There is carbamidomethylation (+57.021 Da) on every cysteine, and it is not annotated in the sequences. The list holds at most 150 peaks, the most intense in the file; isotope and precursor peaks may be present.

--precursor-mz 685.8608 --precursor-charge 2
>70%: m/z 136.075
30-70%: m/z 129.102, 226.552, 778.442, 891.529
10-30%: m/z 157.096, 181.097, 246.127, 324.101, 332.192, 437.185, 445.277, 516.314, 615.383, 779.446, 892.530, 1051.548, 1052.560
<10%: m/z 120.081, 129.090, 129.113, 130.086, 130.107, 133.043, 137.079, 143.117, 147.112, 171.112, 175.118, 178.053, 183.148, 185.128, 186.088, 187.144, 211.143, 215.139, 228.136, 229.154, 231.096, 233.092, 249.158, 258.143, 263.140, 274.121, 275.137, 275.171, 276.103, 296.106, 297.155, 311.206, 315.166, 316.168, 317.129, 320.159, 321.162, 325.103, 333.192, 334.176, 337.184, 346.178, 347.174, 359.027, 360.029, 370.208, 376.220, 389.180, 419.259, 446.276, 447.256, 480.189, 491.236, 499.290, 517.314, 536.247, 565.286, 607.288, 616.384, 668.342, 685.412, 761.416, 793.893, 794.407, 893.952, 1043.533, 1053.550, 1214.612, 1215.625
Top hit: GVYCIYVAIGQK
Estimated confidence: 99%
Modified residues: only the fixed ones | Elemental formula: C63H99N15O17S | Calculated mass: 1369.7064 Da | Error: +0.5 ppm | Explained intensity: 73% | Bonds covered: 10 of 11 | Protein match: ATP synthase subunit alpha (atpA, A0ABX5QU66) | Residues: 191-202 | Organism: Fervidobacterium changbaicum | Neutral mass: 1369.707 Da | Residues whose order the peaks leave open: G1-V2
Peak labels: y1 +K (147.112); y2 +Q (275.171); y3 +G (332.192); y4 +I (445.277); y5 +A (516.314); y6 +V (615.383); y7 +Y (778.442); y8 +I (891.529); y9 +C (1051.548); y10 +Y (1214.612); b2 +GV (157.096); b3 +Y (320.159); b4 +C (480.189); y1-NH3 (130.086); y2-NH3 (258.143); y3-NH3 (315.166); y5-NH3 (499.290); y7-NH3 (761.416); a2 (129.102); internal VA-CO (143.117); internal VA (171.112); internal AI (185.128); internal GQ (186.088); internal CI-CO (246.127); internal VY (263.140); internal CI (274.121); internal YC-CO (296.106); internal YC (324.101); internal YVA (334.176); internal AIGQ (370.208); internal IYV (376.220); internal YCI (437.185); internal IYVA (447.256); immonium C(cam) (133.043); immonium Y (136.075); a2 iso1 (130.107); immonium Y iso1 (137.079); b3 iso1 (321.162); internal YC iso1 (325.103); y3 iso1 (333.192); y4 iso1 (446.276); y5 iso1 (517.314); y6 iso1 (616.384); y7 iso1 (779.446); y8 iso1 (892.530); y9 iso1 (1052.560); y10 iso1 (1215.625)

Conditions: The sample was prepared from Fervidobacterium changbaicum. Recorded for this sample: strain: CBS-1; genome: CP026721. Protein cleavage by trypsin. Recorded on Orbitrap Exploris 480.